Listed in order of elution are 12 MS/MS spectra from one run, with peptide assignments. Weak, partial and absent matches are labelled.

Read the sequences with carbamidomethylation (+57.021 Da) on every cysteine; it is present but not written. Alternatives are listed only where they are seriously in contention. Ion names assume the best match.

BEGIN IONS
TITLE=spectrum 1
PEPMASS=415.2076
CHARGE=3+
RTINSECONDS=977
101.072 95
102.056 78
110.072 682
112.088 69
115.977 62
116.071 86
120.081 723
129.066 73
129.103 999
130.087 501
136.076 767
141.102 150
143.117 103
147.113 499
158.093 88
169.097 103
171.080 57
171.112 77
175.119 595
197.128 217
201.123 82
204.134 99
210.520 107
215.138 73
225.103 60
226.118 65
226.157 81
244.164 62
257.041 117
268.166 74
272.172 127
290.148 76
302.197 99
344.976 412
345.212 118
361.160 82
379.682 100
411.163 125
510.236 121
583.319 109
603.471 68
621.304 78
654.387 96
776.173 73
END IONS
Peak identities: none
Candidate: no confident match
Neutral mass: 1242.601 Da

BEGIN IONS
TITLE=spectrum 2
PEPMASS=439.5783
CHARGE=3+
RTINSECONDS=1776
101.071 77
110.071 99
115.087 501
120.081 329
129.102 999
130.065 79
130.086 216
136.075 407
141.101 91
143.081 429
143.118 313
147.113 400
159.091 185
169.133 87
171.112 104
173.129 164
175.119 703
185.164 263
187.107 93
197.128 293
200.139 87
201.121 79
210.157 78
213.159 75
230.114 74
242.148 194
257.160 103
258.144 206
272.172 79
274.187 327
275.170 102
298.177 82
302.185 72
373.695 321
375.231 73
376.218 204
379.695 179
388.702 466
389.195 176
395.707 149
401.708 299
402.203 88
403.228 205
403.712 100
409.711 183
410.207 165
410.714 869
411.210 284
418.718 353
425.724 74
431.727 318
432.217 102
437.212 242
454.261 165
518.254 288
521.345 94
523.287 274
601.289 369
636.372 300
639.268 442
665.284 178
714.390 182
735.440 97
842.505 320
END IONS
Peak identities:
  175.119 y1
  257.160 y2-NH3
  274.187 y2
  403.228 y3
  518.254 y4
  521.345 b5-H2O
  601.289 y5-CH4SO
  665.284 y5
Candidate: LKTPVIM(+15.99)DEVR 0.80; alternatively other 0.20
Neutral mass: 1315.713 Da

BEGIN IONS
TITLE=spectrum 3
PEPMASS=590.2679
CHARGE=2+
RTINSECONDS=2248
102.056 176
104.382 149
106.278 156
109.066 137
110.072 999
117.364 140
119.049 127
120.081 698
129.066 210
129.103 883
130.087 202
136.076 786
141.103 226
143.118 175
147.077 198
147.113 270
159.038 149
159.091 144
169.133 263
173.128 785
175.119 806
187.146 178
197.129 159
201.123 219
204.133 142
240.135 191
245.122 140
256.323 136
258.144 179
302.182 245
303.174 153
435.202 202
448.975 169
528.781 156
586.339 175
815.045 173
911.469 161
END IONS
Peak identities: none
Candidate: no peptide assigned
Neutral mass: 1178.521 Da

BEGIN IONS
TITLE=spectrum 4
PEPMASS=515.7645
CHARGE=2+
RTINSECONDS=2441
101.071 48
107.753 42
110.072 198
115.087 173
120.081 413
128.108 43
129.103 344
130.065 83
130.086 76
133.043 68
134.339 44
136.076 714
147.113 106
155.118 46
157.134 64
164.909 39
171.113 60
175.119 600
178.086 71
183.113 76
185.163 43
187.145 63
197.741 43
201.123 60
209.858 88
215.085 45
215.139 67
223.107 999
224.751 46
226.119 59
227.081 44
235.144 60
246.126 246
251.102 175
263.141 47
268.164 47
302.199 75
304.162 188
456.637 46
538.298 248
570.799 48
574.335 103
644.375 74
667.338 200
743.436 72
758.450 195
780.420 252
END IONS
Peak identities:
  136.076 imm. Y
  175.119 y1
  223.107 a2
  235.144 int YV-CO
  251.102 b2
  263.141 int YV
  538.298 y4
  667.338 y5
  780.420 y6
Candidate: SYLETYVR 0.70; alternatively other 0.30
Neutral mass: 1029.514 Da

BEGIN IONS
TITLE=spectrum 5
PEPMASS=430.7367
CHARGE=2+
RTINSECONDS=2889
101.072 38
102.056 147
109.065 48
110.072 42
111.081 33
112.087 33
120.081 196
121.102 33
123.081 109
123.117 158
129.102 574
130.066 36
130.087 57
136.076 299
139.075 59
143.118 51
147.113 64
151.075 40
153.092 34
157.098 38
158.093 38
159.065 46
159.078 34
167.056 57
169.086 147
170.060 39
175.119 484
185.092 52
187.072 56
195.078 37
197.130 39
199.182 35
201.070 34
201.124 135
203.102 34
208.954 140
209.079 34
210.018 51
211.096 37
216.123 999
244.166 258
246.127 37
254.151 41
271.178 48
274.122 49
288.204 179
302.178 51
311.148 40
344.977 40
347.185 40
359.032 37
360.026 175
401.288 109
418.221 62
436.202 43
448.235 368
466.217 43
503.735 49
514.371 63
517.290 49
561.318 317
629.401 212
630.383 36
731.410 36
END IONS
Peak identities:
  102.056 a1
  112.087 imm. R-NH3
  158.093 y1-NH3
  159.078 a2
  175.119 y1
  187.072 b2
  271.178 y2-NH3
  288.204 y2
  448.235 y3
  561.318 y4
Candidate: EGILCLR 0.90
Formula: C36H65N11O11S
Intensity explained: 24%
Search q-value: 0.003
Neutral mass: 859.459 Da

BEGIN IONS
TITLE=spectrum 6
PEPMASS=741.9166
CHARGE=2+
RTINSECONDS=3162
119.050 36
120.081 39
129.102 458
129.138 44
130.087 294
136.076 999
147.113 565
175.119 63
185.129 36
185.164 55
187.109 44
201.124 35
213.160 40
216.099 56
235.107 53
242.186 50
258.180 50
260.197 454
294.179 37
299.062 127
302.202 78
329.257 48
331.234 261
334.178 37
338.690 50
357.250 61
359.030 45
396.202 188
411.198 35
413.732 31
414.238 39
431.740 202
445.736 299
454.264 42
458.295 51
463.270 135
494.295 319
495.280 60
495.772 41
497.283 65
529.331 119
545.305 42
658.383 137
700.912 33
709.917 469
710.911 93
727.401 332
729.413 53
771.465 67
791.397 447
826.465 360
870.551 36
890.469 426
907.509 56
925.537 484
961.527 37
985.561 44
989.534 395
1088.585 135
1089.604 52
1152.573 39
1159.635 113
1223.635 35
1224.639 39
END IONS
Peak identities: none
Candidate: no confident match
Neutral mass: 1481.819 Da

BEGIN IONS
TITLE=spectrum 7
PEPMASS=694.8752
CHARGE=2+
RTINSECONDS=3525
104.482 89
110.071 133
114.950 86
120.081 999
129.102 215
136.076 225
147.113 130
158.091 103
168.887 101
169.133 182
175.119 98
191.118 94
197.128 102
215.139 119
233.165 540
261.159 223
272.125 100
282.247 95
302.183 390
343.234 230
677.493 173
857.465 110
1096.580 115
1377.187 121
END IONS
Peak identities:
  120.081 imm. F
  129.102 y1-H2O
  147.113 y1
  169.133 int PV-CO
  197.128 int PV
  233.165 a2
  261.159 b2
  272.125 int AEA
  343.234 y3
  857.465 y8
Candidate: LFAEAALQSDPVK 0.75; alternatively other 0.25
Neutral mass: 1387.736 Da

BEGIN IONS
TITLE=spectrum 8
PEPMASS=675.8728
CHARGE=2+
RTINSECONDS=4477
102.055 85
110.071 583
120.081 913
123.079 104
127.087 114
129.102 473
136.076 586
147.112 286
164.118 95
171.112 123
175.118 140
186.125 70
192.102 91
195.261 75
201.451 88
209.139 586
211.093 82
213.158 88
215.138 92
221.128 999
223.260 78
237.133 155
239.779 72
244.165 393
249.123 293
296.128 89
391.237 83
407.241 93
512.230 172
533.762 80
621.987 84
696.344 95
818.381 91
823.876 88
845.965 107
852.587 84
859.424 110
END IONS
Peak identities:
  110.071 imm. H
  120.081 imm. F
  129.102 y1-H2O
  147.112 y1
  209.139 a2
  237.133 b2
  244.165 y2
  391.237 y3
  407.241 b4
Candidate: HVIGIPDDIFPK 0.55; alternatively other 0.45
Neutral mass: 1349.731 Da

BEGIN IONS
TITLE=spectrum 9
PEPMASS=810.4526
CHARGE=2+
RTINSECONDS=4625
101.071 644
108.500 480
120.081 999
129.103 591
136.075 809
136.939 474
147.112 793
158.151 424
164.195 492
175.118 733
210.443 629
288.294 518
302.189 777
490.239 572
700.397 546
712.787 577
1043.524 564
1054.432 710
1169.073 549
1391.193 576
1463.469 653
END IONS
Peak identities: none
Candidate: no reliable match
Neutral mass: 1618.891 Da

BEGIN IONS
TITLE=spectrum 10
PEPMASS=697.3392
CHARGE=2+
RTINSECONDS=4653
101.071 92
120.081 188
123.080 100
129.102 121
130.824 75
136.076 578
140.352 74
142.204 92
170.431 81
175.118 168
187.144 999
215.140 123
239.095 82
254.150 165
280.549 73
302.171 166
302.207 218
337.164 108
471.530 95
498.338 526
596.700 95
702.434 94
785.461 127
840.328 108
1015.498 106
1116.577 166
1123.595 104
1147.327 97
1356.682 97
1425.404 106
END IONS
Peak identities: none
Candidate: not identified
Neutral mass: 1392.664 Da

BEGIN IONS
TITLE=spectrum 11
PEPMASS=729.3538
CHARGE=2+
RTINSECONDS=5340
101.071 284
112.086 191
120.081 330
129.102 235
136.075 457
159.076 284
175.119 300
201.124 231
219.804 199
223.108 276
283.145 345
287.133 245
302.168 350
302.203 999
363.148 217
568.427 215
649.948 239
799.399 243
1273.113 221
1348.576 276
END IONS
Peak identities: none
Candidate: no reliable match
Neutral mass: 1456.693 Da

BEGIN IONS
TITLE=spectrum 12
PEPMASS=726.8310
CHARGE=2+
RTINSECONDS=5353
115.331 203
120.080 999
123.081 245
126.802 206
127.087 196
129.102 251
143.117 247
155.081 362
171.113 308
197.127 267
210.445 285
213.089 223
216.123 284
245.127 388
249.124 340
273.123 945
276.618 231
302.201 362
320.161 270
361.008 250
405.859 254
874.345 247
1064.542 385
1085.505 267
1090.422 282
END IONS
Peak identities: none
Candidate: not identified
Neutral mass: 1451.647 Da

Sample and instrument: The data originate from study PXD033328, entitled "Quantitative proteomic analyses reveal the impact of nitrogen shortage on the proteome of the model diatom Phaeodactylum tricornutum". The analysed material came from Phaeodactylum tricornutum. The study provides a reference proteome of the model diatom Phaeodactylum tricornutum under nitrogen shortage. Cells were grown for 7 days in triplicate flasks in nitrogen-rich (10N10P) or nitrate-free (00N10P) artificial seawater medium, and proteomes were compared by label-free quantitative proteomics. Conditions of this sample: strain: Pt1 CCMP2561; material: cells; time: 7 days. Proteins were cut into peptides with trypsin. MS2 spectra: HCD, acquired on Q Exactive HF.